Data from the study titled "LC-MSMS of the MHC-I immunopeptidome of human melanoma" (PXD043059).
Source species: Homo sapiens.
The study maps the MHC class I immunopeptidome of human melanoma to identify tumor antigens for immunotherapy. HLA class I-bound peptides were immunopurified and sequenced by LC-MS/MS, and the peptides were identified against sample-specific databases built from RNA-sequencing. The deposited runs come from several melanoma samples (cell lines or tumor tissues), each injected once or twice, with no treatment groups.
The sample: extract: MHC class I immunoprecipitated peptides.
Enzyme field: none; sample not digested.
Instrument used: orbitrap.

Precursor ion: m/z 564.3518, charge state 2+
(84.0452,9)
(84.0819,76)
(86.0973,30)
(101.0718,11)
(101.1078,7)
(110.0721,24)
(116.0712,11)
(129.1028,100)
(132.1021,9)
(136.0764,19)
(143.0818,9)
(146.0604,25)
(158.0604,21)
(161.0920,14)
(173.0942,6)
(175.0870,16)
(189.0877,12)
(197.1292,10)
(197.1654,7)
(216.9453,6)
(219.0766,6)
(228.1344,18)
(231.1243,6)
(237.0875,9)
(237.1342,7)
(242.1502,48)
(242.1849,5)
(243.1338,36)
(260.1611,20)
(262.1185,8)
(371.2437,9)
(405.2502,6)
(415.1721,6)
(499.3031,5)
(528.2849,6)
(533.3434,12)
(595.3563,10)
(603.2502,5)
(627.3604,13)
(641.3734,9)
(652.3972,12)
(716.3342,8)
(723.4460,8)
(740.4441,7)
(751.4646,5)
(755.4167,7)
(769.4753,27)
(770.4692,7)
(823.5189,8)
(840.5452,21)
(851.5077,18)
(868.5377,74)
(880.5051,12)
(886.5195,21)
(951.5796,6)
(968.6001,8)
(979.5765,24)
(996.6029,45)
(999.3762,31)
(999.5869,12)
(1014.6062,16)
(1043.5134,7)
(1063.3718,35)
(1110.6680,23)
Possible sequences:
1) KLYKHVVQI: 99%
PTMs: none
Calculated mass: 1126.6863 Da
Mass error: +2.5 ppm
Intensity explained: 54%
Cleavages seen: 7 of 8
Protein: SR-related and CTD-associated factor 4 (SCAF4, O95104)
Species: Homo sapiens
Measured neutral mass: 1126.689 Da
Order not fixed by the main ion series: H5-V6
Fragment matches:
m/z 84.0452: Imm-Q-NH3
m/z 84.0819: Imm-K-NH3
m/z 86.0973: Imm-L/I
m/z 101.0718: Imm-Q
m/z 101.1078: a1
m/z 110.0721: Imm-H
m/z 132.1021: y1
m/z 136.0764: Imm-Y
m/z 242.1502: y2-H2O
m/z 242.1849: b2
m/z 243.1338: y2-NH3
m/z 260.1611: y2
m/z 405.2502: b3
m/z 533.3434: b4
m/z 595.3563: y5
m/z 652.3972: b5-H2O
m/z 723.4460: y6
m/z 751.4646: b6-H2O
m/z 769.4753: b6
m/z 840.5452: a7
m/z 851.5077: b7-NH3
m/z 868.5377: b7
m/z 886.5195: y7
m/z 968.6001: a8
m/z 979.5765: b8-NH3
m/z 996.6029: b8
m/z 999.5869: y8